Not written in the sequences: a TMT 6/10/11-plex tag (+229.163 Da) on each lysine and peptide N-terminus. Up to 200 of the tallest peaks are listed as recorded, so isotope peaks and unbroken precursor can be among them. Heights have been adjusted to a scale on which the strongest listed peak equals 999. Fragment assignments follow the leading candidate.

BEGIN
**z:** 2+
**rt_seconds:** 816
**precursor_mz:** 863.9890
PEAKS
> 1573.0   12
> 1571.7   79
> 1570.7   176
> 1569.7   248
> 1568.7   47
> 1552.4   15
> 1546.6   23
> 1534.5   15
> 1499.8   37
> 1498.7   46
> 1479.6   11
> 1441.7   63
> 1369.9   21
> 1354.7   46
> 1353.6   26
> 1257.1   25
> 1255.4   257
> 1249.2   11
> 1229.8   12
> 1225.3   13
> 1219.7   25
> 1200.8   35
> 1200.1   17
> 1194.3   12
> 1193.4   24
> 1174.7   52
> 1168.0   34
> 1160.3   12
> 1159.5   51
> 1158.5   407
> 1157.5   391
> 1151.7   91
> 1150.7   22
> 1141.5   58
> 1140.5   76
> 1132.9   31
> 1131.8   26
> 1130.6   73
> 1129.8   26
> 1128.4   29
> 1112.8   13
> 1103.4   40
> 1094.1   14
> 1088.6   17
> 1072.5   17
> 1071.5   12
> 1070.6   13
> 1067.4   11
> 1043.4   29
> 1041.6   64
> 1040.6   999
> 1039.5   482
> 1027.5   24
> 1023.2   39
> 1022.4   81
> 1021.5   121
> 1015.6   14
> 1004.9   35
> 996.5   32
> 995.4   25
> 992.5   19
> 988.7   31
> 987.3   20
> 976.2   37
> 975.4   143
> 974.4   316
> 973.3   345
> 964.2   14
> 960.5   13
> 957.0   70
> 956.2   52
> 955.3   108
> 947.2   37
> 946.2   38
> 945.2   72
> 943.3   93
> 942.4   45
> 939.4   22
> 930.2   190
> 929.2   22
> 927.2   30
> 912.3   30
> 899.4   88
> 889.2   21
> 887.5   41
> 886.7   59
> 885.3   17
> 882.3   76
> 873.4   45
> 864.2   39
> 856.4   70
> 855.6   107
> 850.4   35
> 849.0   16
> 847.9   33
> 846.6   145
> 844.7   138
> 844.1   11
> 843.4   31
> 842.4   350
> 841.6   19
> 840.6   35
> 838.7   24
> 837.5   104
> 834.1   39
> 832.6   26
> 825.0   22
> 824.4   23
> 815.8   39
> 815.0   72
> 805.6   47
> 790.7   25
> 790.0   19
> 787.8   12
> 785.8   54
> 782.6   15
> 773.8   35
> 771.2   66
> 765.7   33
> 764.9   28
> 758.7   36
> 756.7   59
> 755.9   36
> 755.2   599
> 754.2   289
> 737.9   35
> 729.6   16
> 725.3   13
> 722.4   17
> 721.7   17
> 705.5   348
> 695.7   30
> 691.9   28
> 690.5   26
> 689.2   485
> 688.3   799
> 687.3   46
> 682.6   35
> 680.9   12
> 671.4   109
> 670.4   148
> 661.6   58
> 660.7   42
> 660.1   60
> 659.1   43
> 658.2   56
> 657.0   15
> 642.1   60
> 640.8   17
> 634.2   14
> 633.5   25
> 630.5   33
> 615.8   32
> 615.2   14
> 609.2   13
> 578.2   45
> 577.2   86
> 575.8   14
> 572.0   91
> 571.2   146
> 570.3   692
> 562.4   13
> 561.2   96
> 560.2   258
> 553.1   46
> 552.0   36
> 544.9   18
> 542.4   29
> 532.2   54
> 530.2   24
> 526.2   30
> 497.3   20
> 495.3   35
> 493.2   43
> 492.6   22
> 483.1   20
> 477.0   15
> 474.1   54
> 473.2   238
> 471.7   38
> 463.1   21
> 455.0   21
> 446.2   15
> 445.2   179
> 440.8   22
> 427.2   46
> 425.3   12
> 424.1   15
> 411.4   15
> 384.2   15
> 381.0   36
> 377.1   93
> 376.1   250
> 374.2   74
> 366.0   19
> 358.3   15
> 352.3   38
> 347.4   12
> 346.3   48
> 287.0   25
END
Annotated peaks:
376.1: y1
570.3: y3
754.2: y5
942.4: y7
1039.5: y8
1353.6: y11
287.0: b1
374.2: b2
560.2: b4
688.3: b5
973.3: b8
1157.5: b10
837.5: y6-H2O
1021.5: y8-H2O
670.4: b5-H2O
1140.5: b10-NH3
445.2: a3
532.2: a4
473.2: b3 or y2
561.2: b4 isotope
571.2: y3 isotope
1022.4: y8-H2O isotope
1141.5: b10-NH3 isotope
Sequence: GSVSQPSTPSPPK (prob. 0.99)
Share of listed intensity explained: 32%; Protein match: Protein transport protein Sec16A (SEC16A, O15027); Organism: Homo sapiens; Precursor neutral mass: 1725.963 Da

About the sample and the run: Sample from Homo sapiens. Recorded for this sample: material: nuclear lysate; extract: streptavidin enrichment of biotin-tagged chromatin proteins. Digestion was done with trypsin. MS instrument: LTQ Orbitrap | fragmentation: CID. MS2 resolution: low (0.5 m/z tolerance).